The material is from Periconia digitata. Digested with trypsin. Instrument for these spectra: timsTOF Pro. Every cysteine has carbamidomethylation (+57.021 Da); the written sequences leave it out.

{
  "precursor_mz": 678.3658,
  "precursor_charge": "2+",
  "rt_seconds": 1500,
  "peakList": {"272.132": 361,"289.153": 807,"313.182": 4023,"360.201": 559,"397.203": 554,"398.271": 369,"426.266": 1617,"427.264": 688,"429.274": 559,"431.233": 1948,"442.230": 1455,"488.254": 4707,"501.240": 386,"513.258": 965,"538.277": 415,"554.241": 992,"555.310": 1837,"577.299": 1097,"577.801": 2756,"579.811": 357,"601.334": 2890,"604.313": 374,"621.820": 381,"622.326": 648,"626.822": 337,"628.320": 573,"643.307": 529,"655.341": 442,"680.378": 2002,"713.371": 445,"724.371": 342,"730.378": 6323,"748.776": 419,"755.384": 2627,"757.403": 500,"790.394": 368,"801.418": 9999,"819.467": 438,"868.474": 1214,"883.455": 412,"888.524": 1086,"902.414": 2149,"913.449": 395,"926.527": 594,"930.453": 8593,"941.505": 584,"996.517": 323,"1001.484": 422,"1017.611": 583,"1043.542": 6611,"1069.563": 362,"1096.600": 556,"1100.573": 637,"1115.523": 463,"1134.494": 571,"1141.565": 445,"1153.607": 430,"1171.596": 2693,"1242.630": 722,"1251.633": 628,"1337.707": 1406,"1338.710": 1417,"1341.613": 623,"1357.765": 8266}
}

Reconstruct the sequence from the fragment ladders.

The precursor m/z of 678.3658 at charge 2+ translates to a neutral mass of 1354.717 Da.

For the y series, read from the C-terminus and start from water plus a proton (19.018):
y? 360.201: +341.183 = unidentified residues
y? 431.233: +71.032 = A
y? 488.254: +57.021 = G
y? 601.334: +113.080 = L/I
y? 730.378: +129.044 = E
y? 801.418: +71.040 = A
y? 930.453: +129.035 = E
y? 1043.542: +113.089 = L/I
y? 1171.596: +128.054 = Q
y? 1242.630: +71.034 = A
Final y -> MH+: 113.09 = L/I

The b ladder begins at 1.007 (a proton) and is read from the N-terminus:
b? 313.182: +312.175 = unidentified residues
b? 426.266: +113.084 = L/I
b? 555.310: +129.044 = E
b? 755.384: +200.074 = a gap that fits A + E (order open)
b? 868.474: +113.090 = L/I
b? 996.517: +128.043 = a gap that fits Q, or A + G (order open)
Taking water and the last b ion from MH+ leaves 341.20 = unidentified residues

Together the steps give LAQLEAELGA(341.183 Da), with each open stretch written as its mass. L = Leu or Ile.

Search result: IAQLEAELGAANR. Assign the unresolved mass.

ANR weighs 341.181, for the gap of 341.183.
Total: 1354.720 Da calculated, 1354.717 Da from the precursor.

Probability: 99%
Assignments: y2-NH3 272.132 | b3 313.182 | y3 360.201 | a4 398.271 | b4 426.266 | y4 431.233 | y5 488.254 | y10-H2O²⁺ 513.258 | b5-NH3 538.277 | b5 555.310 | y11-H2O²⁺ 577.299 | y6 601.334 | y12²⁺ 621.820 | y7 730.378 | b7 755.384 | y8 801.418 | b8 868.474 | y9 930.453 | b10 996.517 | y10 1043.542 | y11-H2O 1153.607 | y11 1171.596 | y12 1242.630